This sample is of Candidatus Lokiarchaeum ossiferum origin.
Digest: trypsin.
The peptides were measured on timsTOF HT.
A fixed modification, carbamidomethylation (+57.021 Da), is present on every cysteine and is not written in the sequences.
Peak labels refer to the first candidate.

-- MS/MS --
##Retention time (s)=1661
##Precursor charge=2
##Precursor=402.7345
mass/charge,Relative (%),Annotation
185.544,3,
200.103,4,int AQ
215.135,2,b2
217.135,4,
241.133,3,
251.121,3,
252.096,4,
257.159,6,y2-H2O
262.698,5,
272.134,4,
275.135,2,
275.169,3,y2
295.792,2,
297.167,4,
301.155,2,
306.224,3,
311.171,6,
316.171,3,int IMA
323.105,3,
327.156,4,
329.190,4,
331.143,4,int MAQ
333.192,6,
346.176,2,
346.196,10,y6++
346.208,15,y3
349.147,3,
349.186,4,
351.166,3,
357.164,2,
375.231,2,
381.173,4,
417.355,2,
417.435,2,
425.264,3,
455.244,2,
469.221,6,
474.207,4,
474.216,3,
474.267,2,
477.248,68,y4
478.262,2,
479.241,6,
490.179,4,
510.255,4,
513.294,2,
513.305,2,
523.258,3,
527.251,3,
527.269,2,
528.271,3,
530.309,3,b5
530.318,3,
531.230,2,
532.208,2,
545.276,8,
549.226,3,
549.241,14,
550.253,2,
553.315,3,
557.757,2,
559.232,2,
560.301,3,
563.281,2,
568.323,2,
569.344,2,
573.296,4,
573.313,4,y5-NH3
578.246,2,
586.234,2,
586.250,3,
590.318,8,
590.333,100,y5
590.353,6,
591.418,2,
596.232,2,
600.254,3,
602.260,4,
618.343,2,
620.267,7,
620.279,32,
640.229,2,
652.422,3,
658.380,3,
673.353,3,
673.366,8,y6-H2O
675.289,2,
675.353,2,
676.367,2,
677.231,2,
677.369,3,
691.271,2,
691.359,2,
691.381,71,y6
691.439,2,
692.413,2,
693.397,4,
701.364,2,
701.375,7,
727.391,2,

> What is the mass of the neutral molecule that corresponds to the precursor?
803.454 Da, from (m/z − 1.00728) × 2.

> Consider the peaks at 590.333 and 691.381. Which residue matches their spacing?
With a residue mass of 101.048, threonine (T) matches the gap of 101.048.

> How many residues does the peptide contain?
The peptide has 7 residues.

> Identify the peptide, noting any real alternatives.
LTIMAQK
Confidence: strong

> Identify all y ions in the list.
y2, y3, y4, y5 and y6.

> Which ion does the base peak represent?
The m/z 590.333 peak is y5, meaning the last 5 residues (IMAQK), charge 1+.